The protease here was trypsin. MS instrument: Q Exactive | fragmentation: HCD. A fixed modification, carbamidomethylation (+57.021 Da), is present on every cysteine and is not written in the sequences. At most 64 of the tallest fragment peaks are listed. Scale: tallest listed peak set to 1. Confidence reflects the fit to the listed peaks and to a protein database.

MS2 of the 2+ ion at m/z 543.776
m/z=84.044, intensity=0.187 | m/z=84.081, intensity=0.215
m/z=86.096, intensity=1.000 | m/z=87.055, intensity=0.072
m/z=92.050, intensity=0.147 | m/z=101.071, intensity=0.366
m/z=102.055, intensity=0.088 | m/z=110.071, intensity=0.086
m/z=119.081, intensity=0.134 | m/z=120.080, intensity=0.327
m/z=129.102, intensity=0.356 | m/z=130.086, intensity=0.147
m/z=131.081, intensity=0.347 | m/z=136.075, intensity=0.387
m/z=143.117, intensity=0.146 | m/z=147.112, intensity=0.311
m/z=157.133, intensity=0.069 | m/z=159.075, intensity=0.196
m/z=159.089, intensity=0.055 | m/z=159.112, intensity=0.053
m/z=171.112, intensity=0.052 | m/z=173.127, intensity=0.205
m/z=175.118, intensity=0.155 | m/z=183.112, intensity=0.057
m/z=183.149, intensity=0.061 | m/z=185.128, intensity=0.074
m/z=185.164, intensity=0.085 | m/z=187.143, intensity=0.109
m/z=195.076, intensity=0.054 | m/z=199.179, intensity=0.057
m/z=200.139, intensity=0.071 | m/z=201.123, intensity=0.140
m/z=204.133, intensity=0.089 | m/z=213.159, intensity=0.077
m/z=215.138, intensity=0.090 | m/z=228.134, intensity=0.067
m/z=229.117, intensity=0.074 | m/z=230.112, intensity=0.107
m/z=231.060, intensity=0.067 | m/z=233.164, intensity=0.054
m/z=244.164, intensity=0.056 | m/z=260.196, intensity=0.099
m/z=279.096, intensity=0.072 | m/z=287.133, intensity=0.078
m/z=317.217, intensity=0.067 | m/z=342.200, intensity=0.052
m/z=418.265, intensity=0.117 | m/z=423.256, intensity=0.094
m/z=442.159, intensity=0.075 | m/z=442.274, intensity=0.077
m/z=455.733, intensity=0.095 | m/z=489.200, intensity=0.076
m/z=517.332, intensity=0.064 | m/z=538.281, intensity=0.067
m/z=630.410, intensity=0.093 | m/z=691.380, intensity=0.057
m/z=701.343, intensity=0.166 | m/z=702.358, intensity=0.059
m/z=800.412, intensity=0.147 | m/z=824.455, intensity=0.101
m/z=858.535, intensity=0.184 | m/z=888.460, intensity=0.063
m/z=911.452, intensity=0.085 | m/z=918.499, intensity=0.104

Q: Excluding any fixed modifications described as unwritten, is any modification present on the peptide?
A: The answer is no.

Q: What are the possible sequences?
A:
  SAQVYDYLK, probability 0.99

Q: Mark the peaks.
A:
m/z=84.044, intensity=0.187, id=imm(Q-NH3) | m/z=84.081, intensity=0.215, id=imm(K-NH3)
m/z=86.096, intensity=1.000, id=imm(L/I) | m/z=87.055, intensity=0.072, id=unassigned
m/z=92.050, intensity=0.147, id=unassigned | m/z=101.071, intensity=0.366, id=imm(Q)
m/z=102.055, intensity=0.088, id=unassigned | m/z=110.071, intensity=0.086, id=unassigned
m/z=119.081, intensity=0.134, id=unassigned | m/z=120.080, intensity=0.327, id=unassigned
m/z=129.102, intensity=0.356, id=y1-H2O+ | m/z=130.086, intensity=0.147, id=y1-NH3+
m/z=131.081, intensity=0.347, id=a2+ | m/z=136.075, intensity=0.387, id=imm(Y)
m/z=143.117, intensity=0.146, id=unassigned | m/z=147.112, intensity=0.311, id=y1+
m/z=157.133, intensity=0.069, id=unassigned | m/z=159.075, intensity=0.196, id=b2+
m/z=159.089, intensity=0.055, id=unassigned | m/z=159.112, intensity=0.053, id=unassigned
m/z=171.112, intensity=0.052, id=unassigned | m/z=173.127, intensity=0.205, id=unassigned
m/z=175.118, intensity=0.155, id=unassigned | m/z=183.112, intensity=0.057, id=unassigned
m/z=183.149, intensity=0.061, id=unassigned | m/z=185.128, intensity=0.074, id=unassigned
m/z=185.164, intensity=0.085, id=unassigned | m/z=187.143, intensity=0.109, id=unassigned
m/z=195.076, intensity=0.054, id=unassigned | m/z=199.179, intensity=0.057, id=unassigned
m/z=200.139, intensity=0.071, id=unassigned | m/z=201.123, intensity=0.140, id=unassigned
m/z=204.133, intensity=0.089, id=unassigned | m/z=213.159, intensity=0.077, id=unassigned
m/z=215.138, intensity=0.090, id=unassigned | m/z=228.134, intensity=0.067, id=unassigned
m/z=229.117, intensity=0.074, id=unassigned | m/z=230.112, intensity=0.107, id=unassigned
m/z=231.060, intensity=0.067, id=unassigned | m/z=233.164, intensity=0.054, id=unassigned
m/z=244.164, intensity=0.056, id=unassigned | m/z=260.196, intensity=0.099, id=y2+
m/z=279.096, intensity=0.072, id=unassigned | m/z=287.133, intensity=0.078, id=b3+
m/z=317.217, intensity=0.067, id=unassigned | m/z=342.200, intensity=0.052, id=unassigned
m/z=418.265, intensity=0.117, id=unassigned | m/z=423.256, intensity=0.094, id=y3+
m/z=442.159, intensity=0.075, id=internal-YDY | m/z=442.274, intensity=0.077, id=unassigned
m/z=455.733, intensity=0.095, id=y7-H2O++ | m/z=489.200, intensity=0.076, id=unassigned
m/z=517.332, intensity=0.064, id=unassigned | m/z=538.281, intensity=0.067, id=y4+
m/z=630.410, intensity=0.093, id=unassigned | m/z=691.380, intensity=0.057, id=unassigned
m/z=701.343, intensity=0.166, id=y5+ | m/z=702.358, intensity=0.059, id=unassigned
m/z=800.412, intensity=0.147, id=y6+ | m/z=824.455, intensity=0.101, id=unassigned
m/z=858.535, intensity=0.184, id=unassigned | m/z=888.460, intensity=0.063, id=unassigned
m/z=911.452, intensity=0.085, id=y7-NH3+ | m/z=918.499, intensity=0.104, id=unassigned

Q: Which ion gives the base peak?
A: Ion imm(L/I) is the peak at m/z 86.096: the immonium ion of leucine or isoleucine.